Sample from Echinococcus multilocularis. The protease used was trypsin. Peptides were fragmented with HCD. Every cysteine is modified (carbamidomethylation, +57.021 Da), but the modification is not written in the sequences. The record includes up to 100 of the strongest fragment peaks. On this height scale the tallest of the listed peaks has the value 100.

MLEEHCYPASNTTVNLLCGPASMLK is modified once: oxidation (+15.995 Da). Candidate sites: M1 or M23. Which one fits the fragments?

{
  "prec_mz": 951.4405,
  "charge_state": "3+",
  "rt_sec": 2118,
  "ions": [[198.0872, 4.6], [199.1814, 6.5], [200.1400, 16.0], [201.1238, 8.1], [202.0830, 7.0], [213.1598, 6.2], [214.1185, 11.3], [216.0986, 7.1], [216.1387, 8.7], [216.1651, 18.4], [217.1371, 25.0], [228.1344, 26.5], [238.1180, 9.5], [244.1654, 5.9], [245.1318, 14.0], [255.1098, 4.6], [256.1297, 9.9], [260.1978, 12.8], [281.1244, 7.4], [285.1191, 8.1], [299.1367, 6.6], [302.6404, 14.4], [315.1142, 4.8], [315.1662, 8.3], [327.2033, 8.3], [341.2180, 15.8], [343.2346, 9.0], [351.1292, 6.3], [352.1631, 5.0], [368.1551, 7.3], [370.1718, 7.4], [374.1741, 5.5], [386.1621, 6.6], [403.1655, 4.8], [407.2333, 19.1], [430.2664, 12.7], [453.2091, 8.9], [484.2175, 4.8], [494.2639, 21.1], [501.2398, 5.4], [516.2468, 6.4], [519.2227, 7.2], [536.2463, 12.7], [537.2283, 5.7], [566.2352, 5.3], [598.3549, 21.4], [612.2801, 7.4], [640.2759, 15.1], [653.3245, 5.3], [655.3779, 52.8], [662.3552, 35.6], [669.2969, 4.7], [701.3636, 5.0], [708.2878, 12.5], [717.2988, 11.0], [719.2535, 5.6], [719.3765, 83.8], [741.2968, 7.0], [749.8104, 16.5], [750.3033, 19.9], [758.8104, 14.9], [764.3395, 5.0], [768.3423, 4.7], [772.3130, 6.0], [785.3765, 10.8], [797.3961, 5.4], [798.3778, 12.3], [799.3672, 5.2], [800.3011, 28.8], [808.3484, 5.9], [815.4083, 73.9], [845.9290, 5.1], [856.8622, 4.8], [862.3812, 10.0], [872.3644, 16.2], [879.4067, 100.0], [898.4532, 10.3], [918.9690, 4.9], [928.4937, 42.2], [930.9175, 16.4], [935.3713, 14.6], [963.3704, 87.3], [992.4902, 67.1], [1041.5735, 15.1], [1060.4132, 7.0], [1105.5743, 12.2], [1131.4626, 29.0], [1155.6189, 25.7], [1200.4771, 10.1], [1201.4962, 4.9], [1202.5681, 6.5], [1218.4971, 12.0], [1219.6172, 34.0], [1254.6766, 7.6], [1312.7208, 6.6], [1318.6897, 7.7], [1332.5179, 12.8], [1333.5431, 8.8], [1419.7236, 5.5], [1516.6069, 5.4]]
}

The modified site is M23, giving MLEEHCYPASNTTVNLLCGPASM[+15.9949]LK. A fit to y7 at 719.3765, y8 at 879.4067 and b7 at 963.3704 is obtained with M23 and not with M1.

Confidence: 99%
Labelled peaks: 260.1978 -> y2; 407.2333 -> y3; 494.2639 -> y4; 662.3552 -> y6; 719.3765 -> y7; 879.4067 -> y8; 992.4902 -> y9; 1105.5743 -> y10; 1219.6172 -> y11; 1318.6897 -> y12; 1419.7236 -> y13; 245.1318 -> b2; 374.1741 -> b3; 640.2759 -> b5; 800.3011 -> b6; 963.3704 -> b7; 1060.4132 -> b8; 1131.4626 -> b9; 566.2352 -> b9++; 1218.4971 -> b10; 717.2988 -> b12++; 930.9175 -> b16++; 343.2346 -> y3-CH4SO; 430.2664 -> y4-CH4SO; 598.3549 -> y6-CH4SO; 655.3779 -> y7-CH4SO; 701.3636 -> y7-H2O; 815.4083 -> y8-CH4SO; 862.3812 -> y8-NH3; 928.4937 -> y9-CH4SO; 1041.5735 -> y10-CH4SO; 1155.6189 -> y11-CH4SO; 1200.4771 -> b10-H2O; 708.2878 -> b12-H2O++; 1516.6069 -> b13-H2O; 758.8104 -> b13-H2O++; 808.3484 -> b14-H2O++; 217.1371 -> a2; 612.2801 -> a5; 772.3130 -> a6; 935.3713 -> a7; 198.0872 -> internal-NT-H2O; 200.1400 -> internal-NL-CO; 201.1238 -> internal-TV; 202.0830 -> internal-SN; 214.1185 -> internal-VN; 216.0986 -> internal-NT; 228.1344 -> internal-NL; 238.1180 -> internal-PAS-H2O; 256.1297 -> internal-PAS; 315.1142 -> internal-CGP; 315.1662 -> internal-TVN; 327.2033 -> internal-VNL; 341.2180 -> internal-NLL; 370.1718 -> internal-PASN; 403.1655 -> internal-PASM[+15.9949]; 516.2468 -> internal-PASM[+15.9949]L